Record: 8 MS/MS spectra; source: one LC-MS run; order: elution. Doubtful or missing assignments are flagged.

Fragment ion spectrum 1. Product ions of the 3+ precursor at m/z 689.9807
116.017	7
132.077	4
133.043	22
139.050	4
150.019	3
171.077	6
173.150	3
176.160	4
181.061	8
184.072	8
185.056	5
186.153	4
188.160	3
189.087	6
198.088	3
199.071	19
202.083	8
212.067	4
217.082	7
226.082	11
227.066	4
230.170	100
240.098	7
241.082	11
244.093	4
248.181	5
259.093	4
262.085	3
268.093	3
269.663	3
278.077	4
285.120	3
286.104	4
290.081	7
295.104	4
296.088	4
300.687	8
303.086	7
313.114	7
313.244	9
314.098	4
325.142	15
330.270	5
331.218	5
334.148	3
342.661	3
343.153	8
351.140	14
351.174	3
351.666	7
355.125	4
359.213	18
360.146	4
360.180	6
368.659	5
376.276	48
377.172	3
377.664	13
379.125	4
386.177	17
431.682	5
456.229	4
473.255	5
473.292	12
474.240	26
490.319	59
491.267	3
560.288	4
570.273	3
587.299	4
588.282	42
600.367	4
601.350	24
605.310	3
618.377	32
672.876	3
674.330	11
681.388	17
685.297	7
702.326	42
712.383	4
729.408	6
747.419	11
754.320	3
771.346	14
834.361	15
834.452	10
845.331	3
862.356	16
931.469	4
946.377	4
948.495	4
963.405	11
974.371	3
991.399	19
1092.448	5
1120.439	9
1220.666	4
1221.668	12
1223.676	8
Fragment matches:
- y1, 376.276
- y2, 490.319
- y3, 618.377
- y4, 747.419
- y5, 834.452
- y6, 948.495
- b1, 359.213
- b2, 474.240
- b3, 588.282
- b4, 702.326
- b5, 862.356
- b6, 991.399
- b7, 1120.439
- y2-NH3, 473.292
- y3-H2O, 600.367
- y3-NH3, 601.350
- y4-H2O, 729.408
- y6-NH3, 931.469
- b2-H2O, 456.229
- b3-H2O, 570.273
- b4-NH3, 685.297
- b5-NH3, 845.331
- b6-NH3, 974.371
- a1, 331.218
- a3, 560.288
- a4, 674.330
- a5, 834.361
- a6, 963.405
- a7, 1092.448
- internal NS-H2O, 184.072
- internal SE-CO, 189.087
- internal SE-H2O, 199.071
- internal NS, 202.083
- internal SE, 217.082
- internal EN-H2O, 226.082
- internal EE-H2O, 241.082
- internal EN, 244.093
- internal EE, 259.093
- internal C[+57.0215]E-CO, 262.085
- internal C[+57.0215]E, 290.081
- imm. C(cam), 133.043
- tag ion, 230.170
Sequence: [+229.1629]-EN[+0.9840]NNC[+57.0215]EENSEQNK[+229.1629]
Probability: 75%
Alternatives: [+229.1629]-ENN[+0.9840]NC[+57.0215]EENSEQNK[+229.1629] (confidence 20%)
The site of the modification is ambiguous.
Taxon: Plasmodium falciparum
Precursor neutral mass: 2066.920 Da

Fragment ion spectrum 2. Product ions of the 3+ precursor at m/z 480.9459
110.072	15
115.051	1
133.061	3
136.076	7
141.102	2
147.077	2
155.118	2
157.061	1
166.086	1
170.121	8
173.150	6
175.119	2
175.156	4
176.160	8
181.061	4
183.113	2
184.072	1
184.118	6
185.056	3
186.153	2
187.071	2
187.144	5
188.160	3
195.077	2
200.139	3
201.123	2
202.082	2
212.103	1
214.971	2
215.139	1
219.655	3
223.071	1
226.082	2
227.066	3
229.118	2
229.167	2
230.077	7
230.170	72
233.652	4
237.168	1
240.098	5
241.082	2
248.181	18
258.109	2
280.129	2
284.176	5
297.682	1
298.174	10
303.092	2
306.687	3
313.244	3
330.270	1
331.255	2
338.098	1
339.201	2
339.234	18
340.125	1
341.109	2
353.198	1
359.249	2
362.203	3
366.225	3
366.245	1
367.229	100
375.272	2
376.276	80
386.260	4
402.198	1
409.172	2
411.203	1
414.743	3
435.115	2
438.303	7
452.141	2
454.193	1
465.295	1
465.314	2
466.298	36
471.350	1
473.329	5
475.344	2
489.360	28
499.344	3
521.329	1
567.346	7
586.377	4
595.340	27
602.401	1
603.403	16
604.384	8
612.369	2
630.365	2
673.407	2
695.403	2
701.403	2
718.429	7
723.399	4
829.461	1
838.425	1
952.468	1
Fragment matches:
- y1, 376.276
- y2, 489.360
- y3, 603.403
- y4, 718.429
- b1, 367.229
- b1++, 184.118
- b2, 466.298
- b2++, 233.652
- b3, 595.340
- b3++, 298.174
- b4, 723.399
- b4++, 362.203
- b5, 838.425
- b6, 952.468
- y1-NH3, 359.249
- y2-H2O, 471.350
- y3-NH3, 586.377
- y4-NH3, 701.403
- y5-NH3, 829.461
- b4-H2O++, 353.198
- b5-NH3++, 411.203
- a1, 339.234
- a2, 438.303
- a3, 567.346
- a4, 695.403
- internal VE-CO, 201.123
- internal N[+0.9840]N-CO, 202.082
- internal VE, 229.118
- internal N[+0.9840]N, 230.077
- internal EQ-H2O, 240.098
- internal EQ, 258.109
- imm. H, 110.072
- tag ion, 230.170
Sequence: [+229.1629]-HVEQN[+0.9840]NIK[+229.1629]
Probability: 95%
Modified residues: a TMT 6/10/11-plex tag on the N-terminus, deamidation on N5 and a TMT 6/10/11-plex tag on K8
Calculated mass: 1439.8138 Da
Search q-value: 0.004
Taxon: Plasmodium falciparum
Precursor neutral mass: 1439.816 Da

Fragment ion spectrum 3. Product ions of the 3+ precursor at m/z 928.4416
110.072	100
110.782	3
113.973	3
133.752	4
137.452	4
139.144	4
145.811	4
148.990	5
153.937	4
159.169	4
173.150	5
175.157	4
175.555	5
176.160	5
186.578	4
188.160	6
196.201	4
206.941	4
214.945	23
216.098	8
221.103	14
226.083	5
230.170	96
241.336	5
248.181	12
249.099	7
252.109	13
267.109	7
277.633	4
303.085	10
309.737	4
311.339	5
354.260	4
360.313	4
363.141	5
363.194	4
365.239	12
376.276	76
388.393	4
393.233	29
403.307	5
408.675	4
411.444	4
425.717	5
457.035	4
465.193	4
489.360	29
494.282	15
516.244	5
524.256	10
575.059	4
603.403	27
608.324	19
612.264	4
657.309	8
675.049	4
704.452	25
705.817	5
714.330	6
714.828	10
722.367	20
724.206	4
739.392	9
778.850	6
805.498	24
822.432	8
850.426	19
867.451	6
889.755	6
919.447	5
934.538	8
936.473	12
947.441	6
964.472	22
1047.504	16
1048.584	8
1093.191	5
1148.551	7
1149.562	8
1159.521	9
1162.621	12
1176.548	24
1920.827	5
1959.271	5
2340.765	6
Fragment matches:
- y1, 376.276
- y2, 489.360
- y3, 603.403
- y4, 704.452
- y5, 805.498
- y6, 934.538
- y7, 1048.584
- y8, 1162.621
- b1, 393.233
- b2, 494.282
- b3, 608.324
- b4, 722.367
- b5, 850.426
- b6, 964.472
- b6-NH3, 947.441
- b7-CH4SO, 1047.504
- b8-CH4SO, 1176.548
- a1, 365.239
- a5, 822.432
- a6, 936.473
- internal TN, 216.098
- internal EH-H2O, 249.099
- internal HN, 252.109
- internal EH, 267.109
- imm. H, 110.072
- tag ion, 230.170
Sequence: [+229.1629]-YTNNQNM[+15.9949]EHNENNETTNIK[+229.1629] isolated at M+1
Probability: 95%
Modified residues: a TMT 6/10/11-plex tag on the N-terminus, oxidation on M7 and a TMT 6/10/11-plex tag on K19
Calculated mass: 2781.3030 Da
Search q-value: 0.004
Taxon: Plasmodium falciparum
Precursor neutral mass: 2782.303 Da (M+1 peak)

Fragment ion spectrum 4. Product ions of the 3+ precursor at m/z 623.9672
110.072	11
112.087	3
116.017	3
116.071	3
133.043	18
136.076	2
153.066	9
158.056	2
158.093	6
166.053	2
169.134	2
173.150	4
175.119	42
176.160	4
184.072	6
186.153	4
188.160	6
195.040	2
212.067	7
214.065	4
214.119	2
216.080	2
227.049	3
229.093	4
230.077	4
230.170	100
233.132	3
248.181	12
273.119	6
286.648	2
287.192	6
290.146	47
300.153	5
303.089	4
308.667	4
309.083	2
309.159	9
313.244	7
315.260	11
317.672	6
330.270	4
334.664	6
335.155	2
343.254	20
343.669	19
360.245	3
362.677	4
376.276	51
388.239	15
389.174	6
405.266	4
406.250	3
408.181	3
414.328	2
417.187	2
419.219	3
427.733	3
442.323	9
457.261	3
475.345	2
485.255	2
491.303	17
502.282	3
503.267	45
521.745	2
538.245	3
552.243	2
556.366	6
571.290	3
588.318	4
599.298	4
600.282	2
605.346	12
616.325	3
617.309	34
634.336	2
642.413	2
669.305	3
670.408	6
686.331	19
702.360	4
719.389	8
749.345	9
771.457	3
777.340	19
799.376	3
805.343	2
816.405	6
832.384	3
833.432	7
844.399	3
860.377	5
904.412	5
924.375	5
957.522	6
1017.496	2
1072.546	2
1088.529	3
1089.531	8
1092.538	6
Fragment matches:
- y1, 376.276
- y2, 491.303
- y3, 605.346
- y4, 719.389
- y5, 833.432
- b1, 287.192
- b2, 388.239
- b3, 503.267
- b4, 617.309
- b5, 777.340
- b6, 924.375
- y3-NH3, 588.318
- y4-NH3, 702.360
- y5-NH3, 816.405
- b3-H2O, 485.255
- b4-H2O, 599.298
- b4-NH3, 600.282
- b6-CH4SO, 860.377
- a2, 360.245
- a5, 749.345
- imm. C(cam), 133.043
- tag ion, 230.170
Sequence: [+229.1629]-GTN[+0.9840]NC[+57.0215]M[+15.9949]LNNNDK[+229.1629]
Probability: 90%
Alternatives: [+229.1629]-GTNN[+0.9840]C[+57.0215]M[+15.9949]LNNNDK[+229.1629] (confidence 10%)
The site of the modification is ambiguous.
Modified residues: a TMT 6/10/11-plex tag on the N-terminus, deamidation on N3, carbamidomethylation on C5, oxidation on M6 and a TMT 6/10/11-plex tag on K12
Calculated mass: 1868.8762 Da
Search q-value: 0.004
Taxon: Plasmodium falciparum
Precursor neutral mass: 1868.880 Da

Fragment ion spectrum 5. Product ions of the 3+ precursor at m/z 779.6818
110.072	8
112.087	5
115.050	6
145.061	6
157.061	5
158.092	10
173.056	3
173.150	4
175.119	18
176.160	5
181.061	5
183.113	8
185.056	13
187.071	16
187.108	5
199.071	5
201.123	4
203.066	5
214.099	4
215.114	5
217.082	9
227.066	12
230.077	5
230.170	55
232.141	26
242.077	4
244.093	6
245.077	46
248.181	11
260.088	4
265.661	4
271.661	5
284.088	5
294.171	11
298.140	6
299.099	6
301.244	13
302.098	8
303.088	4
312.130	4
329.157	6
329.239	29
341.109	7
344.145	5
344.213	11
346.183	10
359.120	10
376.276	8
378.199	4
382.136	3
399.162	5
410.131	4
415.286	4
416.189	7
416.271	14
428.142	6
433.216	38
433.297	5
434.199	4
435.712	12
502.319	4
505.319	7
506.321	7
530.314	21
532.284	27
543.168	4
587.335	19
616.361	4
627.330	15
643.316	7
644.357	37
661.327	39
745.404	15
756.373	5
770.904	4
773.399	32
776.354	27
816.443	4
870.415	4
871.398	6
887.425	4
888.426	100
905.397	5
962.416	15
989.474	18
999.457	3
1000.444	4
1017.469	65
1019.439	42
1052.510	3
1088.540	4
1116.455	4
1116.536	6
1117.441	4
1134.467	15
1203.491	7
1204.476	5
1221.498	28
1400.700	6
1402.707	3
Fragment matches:
- y1, 175.119
- y2, 232.141
- y3, 346.183
- y4, 433.216
- y5, 532.284
- y6, 661.327
- y7, 776.354
- y8, 905.397
- y9, 962.416
- y10, 1019.439
- y11, 1134.467
- y12, 1221.498
- b1, 329.239
- b2, 416.271
- b3, 530.314
- b4, 587.335
- b5, 644.357
- b6, 773.399
- b7, 888.426
- b8, 1017.469
- b9, 1116.536
- y1-NH3, 158.092
- y2-NH3, 215.114
- y3-NH3, 329.157
- y4-NH3, 416.189
- y6-H2O, 643.316
- y11-H2O, 1116.455
- y11-NH3, 1117.441
- y12-H2O, 1203.491
- y12-NH3, 1204.476
- b5-NH3, 627.330
- b6-NH3, 756.373
- b7-H2O, 870.415
- b7-NH3, 871.398
- b8-H2O, 999.457
- b8-NH3, 1000.444
- a1, 301.244
- a3, 502.319
- a5, 616.361
- a6, 745.404
- a8, 989.474
- a9, 1088.540
- internal GG, 115.050
- internal N[+0.9840]G-CO, 145.061
- internal N[+0.9840]G, 173.056
- internal SN[+0.9840]-H2O, 185.056
- internal GE, 187.071
- internal VS, 187.108
- internal SN[+0.9840], 203.066
- internal ED-CO, 217.082
- internal ED-H2O, 227.066
- internal N[+0.9840]GG, 230.077
- internal SN[+0.9840]G-H2O, 242.077
- internal GGE, 244.093
- internal ED, 245.077
- internal SN[+0.9840]G, 260.088
- internal GED-H2O, 284.088
- internal GED, 302.098
- internal DEV, 344.145
- internal GGED, 359.120
- imm. R-NH3, 112.087
- tag ion, 230.170
Sequence: [+229.1629]-VSNGGEDEVSN[+0.9840]GGEDEVSNGR
Probability: 90%
Modified residues: a TMT 6/10/11-plex tag on the N-terminus and deamidation on N11
Calculated mass: 2336.0203 Da
Taxon: Plasmodium falciparum
Precursor neutral mass: 2336.024 Da

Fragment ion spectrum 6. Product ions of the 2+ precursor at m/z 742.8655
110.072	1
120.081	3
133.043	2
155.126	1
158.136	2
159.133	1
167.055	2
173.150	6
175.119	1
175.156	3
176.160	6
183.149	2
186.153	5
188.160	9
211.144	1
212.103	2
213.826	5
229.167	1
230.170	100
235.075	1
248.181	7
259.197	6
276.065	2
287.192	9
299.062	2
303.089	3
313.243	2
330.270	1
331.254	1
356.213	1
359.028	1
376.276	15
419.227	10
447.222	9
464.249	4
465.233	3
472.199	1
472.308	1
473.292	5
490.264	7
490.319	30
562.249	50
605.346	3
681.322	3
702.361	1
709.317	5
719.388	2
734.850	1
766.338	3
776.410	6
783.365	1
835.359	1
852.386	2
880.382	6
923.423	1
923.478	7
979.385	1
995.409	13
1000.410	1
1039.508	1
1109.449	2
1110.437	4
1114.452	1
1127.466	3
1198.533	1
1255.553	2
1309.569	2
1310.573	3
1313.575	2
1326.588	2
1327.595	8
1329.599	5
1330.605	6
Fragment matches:
- y1, 376.276
- y2, 490.319
- y3, 605.346
- y4, 719.388
- y5, 776.410
- y6, 923.478
- y8, 1198.533
- b1, 287.192
- b2, 447.222
- b3, 562.249
- b4, 709.317
- b5, 766.338
- b6, 880.382
- b7, 995.409
- b8, 1109.449
- y2-H2O, 472.308
- y2-NH3, 473.292
- y4-NH3, 702.361
- a1, 259.197
- a2, 419.227
- a4, 681.322
- a6, 852.386
- internal C[+57.0215]D, 276.065
- imm. F, 120.081
- imm. C(cam), 133.043
- tag ion, 230.170
Sequence: [+229.1629]-GC[+57.0215]DFGNN[+0.9840]NK[+229.1629]
Probability: 99%
Modified residues: a TMT 6/10/11-plex tag on the N-terminus, carbamidomethylation on C2, deamidation on N7 and a TMT 6/10/11-plex tag on K9
Calculated mass: 1483.7131 Da
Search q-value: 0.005
Taxon: Plasmodium falciparum
Precursor neutral mass: 1483.716 Da

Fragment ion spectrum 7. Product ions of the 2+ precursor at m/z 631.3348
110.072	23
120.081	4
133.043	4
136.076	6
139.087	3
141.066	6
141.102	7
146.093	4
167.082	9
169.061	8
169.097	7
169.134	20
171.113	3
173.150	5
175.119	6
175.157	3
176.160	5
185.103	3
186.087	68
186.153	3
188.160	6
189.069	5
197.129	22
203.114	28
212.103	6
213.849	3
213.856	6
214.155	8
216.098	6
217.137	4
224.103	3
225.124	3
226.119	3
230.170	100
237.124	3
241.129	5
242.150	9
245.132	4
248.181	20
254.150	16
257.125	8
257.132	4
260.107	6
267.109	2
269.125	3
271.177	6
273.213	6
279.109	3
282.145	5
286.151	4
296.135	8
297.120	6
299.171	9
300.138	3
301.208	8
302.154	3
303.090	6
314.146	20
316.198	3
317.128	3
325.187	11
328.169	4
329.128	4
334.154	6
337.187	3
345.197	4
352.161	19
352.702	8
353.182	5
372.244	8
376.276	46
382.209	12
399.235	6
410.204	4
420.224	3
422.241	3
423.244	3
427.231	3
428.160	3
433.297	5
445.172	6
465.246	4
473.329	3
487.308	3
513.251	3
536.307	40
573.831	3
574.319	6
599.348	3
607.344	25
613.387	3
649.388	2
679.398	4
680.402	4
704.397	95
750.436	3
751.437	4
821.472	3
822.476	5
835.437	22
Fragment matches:
- y1, 376.276
- y2, 536.307
- y3, 607.344
- y4, 704.397
- y5, 835.437
- b3, 186.087
- b4, 314.146
- b5, 427.231
- b4-H2O, 296.135
- b4-NH3, 297.120
- b5-NH3, 410.204
- a4, 286.151
- a5, 399.235
- internal AGQ, 257.125
- internal GQI, 299.171
- internal MPA, 300.138
- internal PAC[+57.0215], 329.128
- imm. C(cam), 133.043
- tag ion, 230.170
Sequence: GAGQIMPAC[+57.0215]K[+229.1629]
Probability: 99%
Modified residues: carbamidomethylation on C9 and a TMT 6/10/11-plex tag on K10
Calculated mass: 1260.6522 Da
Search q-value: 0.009
Taxon: Plasmodium falciparum
Precursor neutral mass: 1260.655 Da

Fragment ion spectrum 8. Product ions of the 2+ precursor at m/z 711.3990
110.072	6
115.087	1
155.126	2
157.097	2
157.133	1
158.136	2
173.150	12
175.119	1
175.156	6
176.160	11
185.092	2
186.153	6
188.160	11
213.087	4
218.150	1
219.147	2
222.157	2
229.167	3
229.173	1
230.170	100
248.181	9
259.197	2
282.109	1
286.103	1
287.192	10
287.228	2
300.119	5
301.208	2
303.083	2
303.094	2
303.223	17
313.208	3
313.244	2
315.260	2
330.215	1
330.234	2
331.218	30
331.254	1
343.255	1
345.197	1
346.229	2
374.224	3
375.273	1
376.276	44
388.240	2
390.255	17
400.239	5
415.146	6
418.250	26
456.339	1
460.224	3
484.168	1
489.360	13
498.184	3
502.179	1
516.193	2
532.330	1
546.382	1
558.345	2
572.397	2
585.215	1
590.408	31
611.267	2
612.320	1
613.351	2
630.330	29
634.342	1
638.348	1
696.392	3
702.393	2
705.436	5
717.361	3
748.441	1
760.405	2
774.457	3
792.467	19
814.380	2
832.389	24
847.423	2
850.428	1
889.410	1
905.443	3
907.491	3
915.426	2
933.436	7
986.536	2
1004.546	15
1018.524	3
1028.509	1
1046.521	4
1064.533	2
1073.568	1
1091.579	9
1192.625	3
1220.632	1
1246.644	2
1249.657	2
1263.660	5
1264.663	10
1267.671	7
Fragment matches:
- y1, 376.276
- y2, 489.360
- y3, 590.408
- y4, 705.436
- y5, 792.467
- y6, 907.491
- y7, 1004.546
- y8, 1091.579
- b1, 331.218
- b2, 418.250
- b4, 630.330
- b5, 717.361
- b6, 832.389
- b7, 933.436
- b8, 1046.521
- y3-H2O, 572.397
- y5-H2O, 774.457
- y7-H2O, 986.536
- y8-H2O, 1073.568
- b2-H2O, 400.239
- b4-H2O, 612.320
- b6-H2O, 814.380
- b7-H2O, 915.426
- b8-H2O, 1028.509
- a1, 303.223
- a2, 390.255
- a7, 905.443
- a8, 1018.524
- prec-H2O++, 702.393
- internal SP-CO, 157.097
- internal SP, 185.092
- internal PD, 213.087
- internal SPD-H2O, 282.109
- internal SPD, 300.119
- internal PDSD, 415.146
- internal PDSDT, 516.193
- tag ion, 230.170
Sequence: [+229.1629]-TSPDSDTLK[+229.1629]
Probability: 99%
Modified residues: a TMT 6/10/11-plex tag on the N-terminus and a TMT 6/10/11-plex tag on K9
Calculated mass: 1420.7815 Da
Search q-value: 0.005
Taxon: Plasmodium falciparum
Precursor neutral mass: 1420.783 Da

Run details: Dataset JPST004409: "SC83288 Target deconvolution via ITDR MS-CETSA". The sample derives from Plasmodium falciparum. Target deconvolution of the antimalarial compound SC83288 in live Plasmodium falciparum using isothermal dose-response mass spectrometry cellular thermal shift assay (ITDR-MS-CETSA). Cells were treated with a 10-point drug concentration range plus DMSO, heated at one of four temperatures (37, 50, 55, 60 °C), and the dose series was multiplexed by TMT labelling and split into 20 high-pH fractions per temperature. The sample: run type: fraction series; material: live cells; treatment: SC83288 dose series and vehicle (DMSO); thermal challenge temperature: 37 °C; TMT channels: 10-point SC83288 concentration range and DMSO; fraction: 8. Cleaved with trypsin. Instrument used: Q Exactive. Fragmentation used: HCD.